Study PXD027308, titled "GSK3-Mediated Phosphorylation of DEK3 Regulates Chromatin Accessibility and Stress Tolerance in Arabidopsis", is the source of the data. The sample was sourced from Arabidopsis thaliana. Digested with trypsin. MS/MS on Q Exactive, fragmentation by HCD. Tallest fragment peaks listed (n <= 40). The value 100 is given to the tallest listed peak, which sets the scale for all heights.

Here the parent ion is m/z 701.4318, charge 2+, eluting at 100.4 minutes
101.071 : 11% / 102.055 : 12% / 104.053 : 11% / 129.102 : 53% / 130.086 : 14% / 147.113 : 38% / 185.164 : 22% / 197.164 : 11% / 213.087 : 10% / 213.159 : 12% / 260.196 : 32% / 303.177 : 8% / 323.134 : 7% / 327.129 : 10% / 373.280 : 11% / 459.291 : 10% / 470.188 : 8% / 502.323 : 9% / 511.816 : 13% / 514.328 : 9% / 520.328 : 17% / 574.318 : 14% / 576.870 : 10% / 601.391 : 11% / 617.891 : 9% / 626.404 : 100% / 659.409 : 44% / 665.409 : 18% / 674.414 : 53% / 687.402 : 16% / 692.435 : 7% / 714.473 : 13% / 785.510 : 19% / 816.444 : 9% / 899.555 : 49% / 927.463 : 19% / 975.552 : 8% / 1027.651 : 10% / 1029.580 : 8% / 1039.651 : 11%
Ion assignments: y1 +K = 147.113, y2 +L = 260.196, y3 +I = 373.280, y4 +E = 502.323, y5 +V = 601.391, y6 +I = 714.473, y7 +A = 785.510, y8 +N = 899.555, b2 +VL = 213.159, b8 = 1029.580, y1-H2O = 129.102, y1-NH3 = 130.086, a2 = 185.164, immonium E = 102.055
Possible sequences:
- VLK(hex)NAIVEILK	0.75
Observed mass: 1400.849 Da